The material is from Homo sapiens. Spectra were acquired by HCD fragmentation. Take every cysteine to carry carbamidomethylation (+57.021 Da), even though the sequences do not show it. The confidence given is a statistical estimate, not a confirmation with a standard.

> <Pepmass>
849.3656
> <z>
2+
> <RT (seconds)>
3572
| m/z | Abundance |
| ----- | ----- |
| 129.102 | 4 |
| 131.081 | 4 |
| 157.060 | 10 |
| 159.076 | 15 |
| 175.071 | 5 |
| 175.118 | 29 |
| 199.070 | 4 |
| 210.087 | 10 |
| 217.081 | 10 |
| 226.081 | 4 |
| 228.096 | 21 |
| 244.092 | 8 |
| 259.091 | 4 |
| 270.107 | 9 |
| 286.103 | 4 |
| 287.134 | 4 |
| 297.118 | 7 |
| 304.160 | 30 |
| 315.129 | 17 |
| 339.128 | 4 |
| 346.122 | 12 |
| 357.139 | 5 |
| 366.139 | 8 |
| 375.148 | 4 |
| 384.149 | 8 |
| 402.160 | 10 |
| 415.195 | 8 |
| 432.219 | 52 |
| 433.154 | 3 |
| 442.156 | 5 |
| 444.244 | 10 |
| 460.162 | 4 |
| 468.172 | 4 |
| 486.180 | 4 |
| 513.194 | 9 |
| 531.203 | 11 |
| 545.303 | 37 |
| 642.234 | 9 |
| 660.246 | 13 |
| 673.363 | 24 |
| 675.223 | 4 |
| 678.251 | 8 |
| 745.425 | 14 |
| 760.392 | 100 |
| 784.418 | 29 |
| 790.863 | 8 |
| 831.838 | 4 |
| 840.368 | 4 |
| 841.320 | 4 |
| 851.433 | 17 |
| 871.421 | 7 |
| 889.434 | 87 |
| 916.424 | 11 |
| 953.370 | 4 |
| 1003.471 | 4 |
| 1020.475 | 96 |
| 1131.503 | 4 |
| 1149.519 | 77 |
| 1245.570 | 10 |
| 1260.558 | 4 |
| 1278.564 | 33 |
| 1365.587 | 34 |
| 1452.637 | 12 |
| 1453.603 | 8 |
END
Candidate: ASSSSEEMESQLQER (confidence 0.99)
Chemical formula: C65H108N20O31S
Mass error: -2.6 ppm
Intensity explained: 77%
Protein match: E3 ubiquitin-protein ligase BRE1A (RNF20, Q5VTR2)
Location: 163-177
Taxon: Homo sapiens
Assigned peaks: 175.118 (y1) | 304.160 (y2) | 432.219 (y3) | 545.303 (y4) | 673.363 (y5) | 760.392 (y6) | 889.434 (y7) | 1020.475 (y8) | 1149.519 (y9) | 1278.564 (y10) | 1365.587 (y11) | 1452.637 (y12) | 159.076 (b2) | 678.251 (b7) | 287.134 (y2-NH3) | 415.195 (y3-NH3) | 871.421 (y7-H2O) | 1131.503 (y9-H2O) | 1260.558 (y10-H2O) | 228.096 (b3-H2O) | 315.129 (b4-H2O) | 402.160 (b5-H2O) | 531.203 (b6-H2O) | 660.246 (b7-H2O) | 131.081 (a2) | 840.368 (parent-H2O++) | 157.060 (internal SS-H2O) | 175.071 (internal SS) | 199.070 (internal SE-H2O) | 217.081 (internal SE) | 259.091 (internal EE) | 346.122 (internal SEE) | 433.154 (internal SSEE)